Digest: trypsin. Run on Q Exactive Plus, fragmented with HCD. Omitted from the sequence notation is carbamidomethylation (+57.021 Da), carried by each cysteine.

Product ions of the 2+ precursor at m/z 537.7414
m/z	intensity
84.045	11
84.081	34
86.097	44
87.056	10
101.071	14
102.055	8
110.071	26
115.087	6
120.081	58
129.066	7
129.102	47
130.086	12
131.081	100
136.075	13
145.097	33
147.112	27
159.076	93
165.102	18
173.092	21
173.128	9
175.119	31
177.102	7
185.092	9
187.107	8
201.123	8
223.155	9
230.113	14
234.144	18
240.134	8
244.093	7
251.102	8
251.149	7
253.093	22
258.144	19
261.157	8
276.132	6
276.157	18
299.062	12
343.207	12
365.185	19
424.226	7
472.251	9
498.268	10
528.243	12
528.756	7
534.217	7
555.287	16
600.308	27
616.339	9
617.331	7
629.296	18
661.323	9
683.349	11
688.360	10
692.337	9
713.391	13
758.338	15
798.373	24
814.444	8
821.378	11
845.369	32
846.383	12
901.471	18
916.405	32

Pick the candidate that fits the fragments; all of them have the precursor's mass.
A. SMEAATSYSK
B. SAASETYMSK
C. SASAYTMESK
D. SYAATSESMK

SAASETYMSK (B). Matching the b and y ions to the spectrum gives 2 for A, 10 for B, 5 for C and 3 for D.

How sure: 99%
Explained peaks: 131.081 (a2) | 159.076 (b2) | 129.102 (y1-18) | 84.081 (immonium K-17) | 916.405 (y8) | 845.369 (y7) | 147.112 (y1) | 365.185 (y3) | 234.144 (y2) | 629.296 (y5) | 758.338 (y6) | 230.113 (b3) | 136.075 (immonium Y) | 528.243 (y4) | 130.086 (y1-17) | 84.045 (immonium E-18) | 102.055 (immonium E)